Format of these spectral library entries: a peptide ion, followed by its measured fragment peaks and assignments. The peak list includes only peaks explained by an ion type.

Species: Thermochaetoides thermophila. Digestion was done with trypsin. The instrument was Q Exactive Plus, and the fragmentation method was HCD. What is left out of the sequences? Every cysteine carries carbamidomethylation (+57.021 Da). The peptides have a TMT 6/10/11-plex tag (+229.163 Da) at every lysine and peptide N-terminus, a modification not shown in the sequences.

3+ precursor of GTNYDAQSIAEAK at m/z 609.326
BEGIN PEAKS
136.075 [11] [imm(Y)]
157.133 [2] [internal-IA-CO]
173.092 [2] [internal-AE-CO]
173.128 [6] [internal-SI-CO]
185.128 [2] [internal-IA]
187.071 [2] [internal-DA]
198.087 [10] [internal-TN-H2O]
200.102 [5] [internal-AQ]
201.086 [4] [internal-AE]
201.123 [3] [internal-SI]
216.097 [3] [internal-TN]
230.170 [9] [intact tag]
272.160 [2] [internal-SIA]
279.097 [3] [internal-YD]
376.275 [31] [y1]
388.237 [3] [b2]
447.312 [49] [y2]
502.281 [28] [b3]
558.343 [5] [y3-H2O]
576.354 [50] [y3]
629.381 [3] [y4-H2O]
637.349 [4] [a4]
647.391 [100] [y4]
665.344 [19] [b4]
760.476 [14] [y5]
763.340 [2] [b5-NH3]
780.371 [77] [b5]
823.407 [2] [a6]
829.497 [2] [y6-H2O]
847.507 [17] [y6]
851.408 [43] [b6]
951.472 [3] [a7]
979.467 [15] [b7]
1038.504 [2] [a8]
1048.488 [36] [b8-H2O]
1066.499 [17] [b8]
END PEAKS
Chance of being right: 99%

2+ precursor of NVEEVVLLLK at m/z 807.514
BEGIN PEAKS
230.169 [63] [intact tag]
316.217 [8] [a1]
344.212 [44] [b1]
376.274 [75] [y1]
415.285 [24] [a2]
443.280 [38] [b2]
457.229 [3] [internal-VEEV]
489.358 [53] [y2]
544.326 [6] [a3]
572.323 [34] [b3]
602.442 [46] [y3]
673.371 [15] [a4]
701.365 [74] [b4]
715.527 [61] [y4]
772.436 [10] [a5]
798.508 [21] [prec-H2O^2]
799.005 [45] [prec-NH3^2]
800.434 [86] [b5]
814.594 [46] [y5]
871.505 [6] [a6]
899.502 [100] [b6]
913.662 [35] [y6]
984.594 [4] [a7]
1012.585 [90] [b7]
1042.704 [34] [y7]
1125.669 [64] [b8]
1171.746 [42] [y8]
1238.751 [23] [b9]
1270.818 [19] [y9]
END PEAKS
Chance of being right: 99%

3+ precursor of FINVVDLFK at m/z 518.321
BEGIN PEAKS
120.080 [13] [imm(F)]
201.123 [9] [internal-DL-CO]
215.102 [5] [internal-VD]
229.118 [2] [internal-DL]
230.170 [10] [intact tag]
262.175 [2] [y2^2]
314.170 [1] [internal-VVD]
349.242 [2] [a1]
376.274 [51] [y1]
377.237 [10] [b1]
462.327 [1] [a2]
490.321 [16] [b2]
523.343 [74] [y2]
576.369 [3] [a3]
604.364 [100] [b3]
636.427 [23] [y3]
675.438 [16] [a4]
686.408 [1] [b4-NH3]
703.432 [73] [b4]
733.442 [3] [y4-H2O]
751.453 [66] [y4]
802.500 [6] [b5]
850.520 [5] [y5]
900.498 [1] [b6-NH3]
917.528 [50] [b6]
1030.612 [3] [b7]
END PEAKS
Chance of being right: 99%

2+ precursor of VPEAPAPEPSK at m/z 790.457
BEGIN PEAKS
169.096 [2] [internal-AP]
199.107 [3] [internal-PE-CO]
227.102 [10] [internal-PE]
230.169 [61] [intact tag]
298.138 [9] [internal-PEA]
301.243 [50] [a1]
329.237 [100] [b1]
376.274 [11] [y1]
393.730 [6] [y5^2]
395.191 [5] [internal-PEAP]
463.307 [2] [y2]
466.227 [6] [internal-PEAPA]
477.777 [5] [y7^2]
513.293 [4] [y8^2]
527.338 [3] [a3]
555.333 [21] [b3]
560.359 [64] [y3]
689.402 [2] [y4]
723.421 [2] [b5]
766.463 [3] [a6]
768.446 [6] [y5-H2O]
781.451 [6] [prec-H2O^2]
786.454 [61] [y5]
794.460 [12] [b6]
857.493 [9] [y6]
936.529 [2] [y7-H2O]
954.543 [63] [y7]
992.556 [2] [a8]
1020.555 [12] [b8]
1025.582 [19] [y8]
1154.626 [4] [y9]
1233.666 [3] [y10-H2O]
1251.675 [94] [y10]
END PEAKS
Chance of being right: 99%